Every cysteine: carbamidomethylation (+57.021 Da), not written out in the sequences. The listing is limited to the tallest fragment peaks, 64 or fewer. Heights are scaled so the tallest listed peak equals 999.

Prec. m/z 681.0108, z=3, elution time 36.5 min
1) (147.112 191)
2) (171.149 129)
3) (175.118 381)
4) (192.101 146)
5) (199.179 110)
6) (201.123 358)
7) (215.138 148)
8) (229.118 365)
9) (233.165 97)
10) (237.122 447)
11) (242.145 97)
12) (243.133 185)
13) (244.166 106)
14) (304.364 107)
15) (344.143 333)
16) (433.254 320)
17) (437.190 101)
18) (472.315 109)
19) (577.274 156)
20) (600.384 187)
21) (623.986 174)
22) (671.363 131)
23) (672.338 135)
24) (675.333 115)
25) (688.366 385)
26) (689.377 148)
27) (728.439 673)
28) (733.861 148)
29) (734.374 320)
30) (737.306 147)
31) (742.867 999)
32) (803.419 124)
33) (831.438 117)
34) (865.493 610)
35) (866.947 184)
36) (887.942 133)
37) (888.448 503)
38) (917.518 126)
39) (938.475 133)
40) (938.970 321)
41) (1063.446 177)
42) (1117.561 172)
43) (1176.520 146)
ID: NGHGAHYYYIHQQLLAR
Estimated confidence: high
Other candidates: none in contention
Calculated mass: 2040.0078 Da | Mass error: +1.3 ppm | Share of listed intensity explained: 33% | Backbone bonds with an ion: 9 of 16 | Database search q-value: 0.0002 | Protein match: Uncharacterized protein (A0A7M7G0T6) | Position in protein: 260-276 | Taxon: Nasonia vitripennis | Observed mass: 2040.011 Da | Order not shown by the fragments: N1-G2, G4-A5, H6-Y7, Q13-A16
Annotation:
| m/z | ion |
|---|---|
| 175.118 | y1 |
| 433.254 | y7++ |
| 437.190 | b5 |
| 577.274 | int YYIH |
| 600.384 | y5 |
| 623.986 | y15+++ |
| 675.333 | p-NH3+++ |
| 728.439 | y6 |
| 737.306 | b7 |
| 865.493 | y7 |
| 866.947 | y14++ |
| 1063.446 | b9 |
| 1176.520 | b10 |

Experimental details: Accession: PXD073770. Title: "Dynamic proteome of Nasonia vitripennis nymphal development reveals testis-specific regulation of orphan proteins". Sample: Nasonia vitripennis. Peptides were generated by digestion with trypsin. Spectra from Q Exactive HF.